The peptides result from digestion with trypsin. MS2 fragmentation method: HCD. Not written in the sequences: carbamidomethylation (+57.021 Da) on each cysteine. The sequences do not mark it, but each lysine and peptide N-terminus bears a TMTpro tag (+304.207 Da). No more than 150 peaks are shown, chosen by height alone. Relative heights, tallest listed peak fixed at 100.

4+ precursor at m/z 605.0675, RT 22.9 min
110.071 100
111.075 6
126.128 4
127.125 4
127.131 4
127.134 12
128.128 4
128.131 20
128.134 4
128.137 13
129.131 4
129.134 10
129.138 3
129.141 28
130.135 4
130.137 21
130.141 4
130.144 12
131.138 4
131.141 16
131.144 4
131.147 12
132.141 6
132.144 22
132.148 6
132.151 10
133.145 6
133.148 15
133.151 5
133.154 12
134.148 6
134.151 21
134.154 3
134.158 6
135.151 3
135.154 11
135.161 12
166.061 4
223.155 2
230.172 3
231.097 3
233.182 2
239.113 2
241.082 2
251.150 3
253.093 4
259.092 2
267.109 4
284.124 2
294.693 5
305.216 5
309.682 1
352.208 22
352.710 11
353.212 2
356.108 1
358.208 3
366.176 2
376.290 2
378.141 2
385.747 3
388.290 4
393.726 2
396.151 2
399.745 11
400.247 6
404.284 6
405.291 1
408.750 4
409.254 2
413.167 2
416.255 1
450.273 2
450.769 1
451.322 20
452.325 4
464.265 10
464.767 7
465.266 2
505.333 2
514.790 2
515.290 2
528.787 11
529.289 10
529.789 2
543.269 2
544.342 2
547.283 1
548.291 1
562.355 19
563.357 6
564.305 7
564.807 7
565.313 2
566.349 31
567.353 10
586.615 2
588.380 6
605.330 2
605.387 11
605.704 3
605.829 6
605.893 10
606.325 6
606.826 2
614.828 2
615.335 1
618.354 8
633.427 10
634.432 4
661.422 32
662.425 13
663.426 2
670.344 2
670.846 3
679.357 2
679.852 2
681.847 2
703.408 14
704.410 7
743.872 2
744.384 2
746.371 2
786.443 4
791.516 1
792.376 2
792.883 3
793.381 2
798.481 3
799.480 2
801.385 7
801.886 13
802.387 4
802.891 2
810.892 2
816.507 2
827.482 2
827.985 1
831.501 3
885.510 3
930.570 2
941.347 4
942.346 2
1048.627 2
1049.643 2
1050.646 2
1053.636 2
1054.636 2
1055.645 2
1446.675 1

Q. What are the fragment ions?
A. y1 at 451.322 | y2 at 566.349 | y3 at 703.408 | y3^2 at 352.208 | y4^2 at 408.750 | b1 at 404.284 | b2 at 505.333 | b3 at 562.355 | b4 at 661.422 | b5 at 798.481 | b5^2 at 399.745 | b6^2 at 464.265 | b7^2 at 528.787 | b8^2 at 564.305 | b9^2 at 614.828 | b10^2 at 679.357 | b11^2 at 743.872 | b12^2 at 801.385 | y11-17^2 at 801.886 | b3-18 at 544.342 | b10-18^2 at 670.344 | b12-18^2 at 792.376 | a1 at 376.290 | a4 at 633.427 | internal IH-28 at 223.155 | internal TE at 231.097 | internal HE-28 at 239.113 | internal EE-18 at 241.082 | internal IH at 251.150 | internal HD at 253.093 | internal EE at 259.092 | internal HE at 267.109 | internal VHE at 366.176 | internal HEE-18 at 378.141 | internal HEE at 396.151 | immonium H at 110.071 | intact tag at 305.216 | reporter at 126.128 | reporter at 127.125 | reporter at 127.131 | reporter at 127.134 | reporter at 128.128 | reporter at 128.131 | reporter at 128.134 | reporter at 128.137 | reporter at 129.131 | reporter at 129.134 | reporter at 129.138 | reporter at 129.141 | reporter at 130.135 | reporter at 130.137 | reporter at 130.141 | reporter at 130.144 | reporter at 131.138 | reporter at 131.141 | reporter at 131.144 | reporter at 131.147 | reporter at 132.141 | reporter at 132.144 | reporter at 132.148 | reporter at 132.151 | reporter at 133.145 | reporter at 133.148 | reporter at 133.151 | reporter at 133.154 | reporter at 134.148 | reporter at 134.151 | reporter at 134.154 | reporter at 134.158 | reporter at 135.151 | reporter at 135.154 | reporter at 135.161 | immonium H+i at 111.075 | y3^2+i at 352.710 | y3^2+2i at 353.212 | b5^2+i at 400.247 | b1+i at 405.291 | y4^2+i at 409.254 | y1+i at 452.325 | b6^2+i at 464.767 | b6^2+2i at 465.266 | b7^2+i at 529.289 | b7^2+2i at 529.789 | b3+i at 563.357 | b8^2+i at 564.807 | b8^2+2i at 565.313 | y2+i at 567.353 | b9^2+i at 615.335 | a4+i at 634.432 | b4+i at 662.425 | b4+2i at 663.426 | b10-18^2+i at 670.846 | y3+i at 704.410 | b5+i at 799.480 | y11-17^2+i at 802.387 | y11-17^2+2i at 802.891

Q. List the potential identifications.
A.
  VTGVHEEATEEDIHDK (confident)

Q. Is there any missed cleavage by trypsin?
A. Missed sites: 0.

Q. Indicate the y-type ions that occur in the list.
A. y1, y2, y3 and y4.